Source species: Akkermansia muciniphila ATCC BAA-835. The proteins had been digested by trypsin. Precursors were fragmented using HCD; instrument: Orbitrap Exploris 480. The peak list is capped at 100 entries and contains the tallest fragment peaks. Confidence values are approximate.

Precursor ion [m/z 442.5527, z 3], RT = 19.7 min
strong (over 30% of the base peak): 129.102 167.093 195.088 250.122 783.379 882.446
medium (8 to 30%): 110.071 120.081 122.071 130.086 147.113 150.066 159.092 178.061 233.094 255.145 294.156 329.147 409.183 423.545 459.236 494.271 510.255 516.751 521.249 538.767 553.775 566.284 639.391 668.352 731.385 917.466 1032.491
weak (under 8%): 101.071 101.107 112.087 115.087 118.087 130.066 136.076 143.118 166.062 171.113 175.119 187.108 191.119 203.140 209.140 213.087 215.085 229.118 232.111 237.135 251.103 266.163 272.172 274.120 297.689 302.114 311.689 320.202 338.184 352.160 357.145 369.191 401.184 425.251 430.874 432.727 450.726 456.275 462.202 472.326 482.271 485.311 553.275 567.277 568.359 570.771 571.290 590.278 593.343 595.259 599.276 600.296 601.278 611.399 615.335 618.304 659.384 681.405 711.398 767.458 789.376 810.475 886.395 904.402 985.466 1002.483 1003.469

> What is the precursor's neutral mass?
A neutral mass of 1324.636 Da follows from (m/z − 1.00728) × 3.

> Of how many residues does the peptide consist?
A total of 11 residues.

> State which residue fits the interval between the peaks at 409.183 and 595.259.
The gap amounts to 186.076; the matching residue is tryptophan (W) at residue mass 186.079.

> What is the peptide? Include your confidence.
GHVDWLRPDCK (high, 99%)

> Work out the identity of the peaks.
147.113 [y1+], 250.122 [y2+], 462.202 [y4+], 618.304 [y5+], 731.385 [y6+], 917.466 [y7+], 459.236 [y7++], 1032.491 [y8+], 516.751 [y8++], 566.284 [y9++], 423.545 [y10+++], 195.088 [b2+], 294.156 [b3+], 409.183 [b4+], 595.259 [b5+], 432.727 [b7++], 538.767 [b9++], 590.278 [b10++], 129.102 [y1-H2O+], 130.086 [y1-NH3+], 232.111 [y2-H2O+], 233.094 [y2-NH3+], 600.296 [y5-H2O+], 601.278 [y5-NH3+], 450.726 [y7-NH3++], 167.093 [a2+], 266.163 [a3+], 209.140 [internal HV-CO], 213.087 [internal PD], 237.135 [internal HV], 274.120 [internal DW-CO], 302.114 [internal DW], 352.160 [internal HVD], 369.191 [internal RPD], 401.184 [internal VDW], 456.275 [internal WLR], 482.271 [internal LRPD], 101.107 [immonium K], 110.071 [immonium H], 112.087 [immonium R-NH3], 159.092 [immonium W]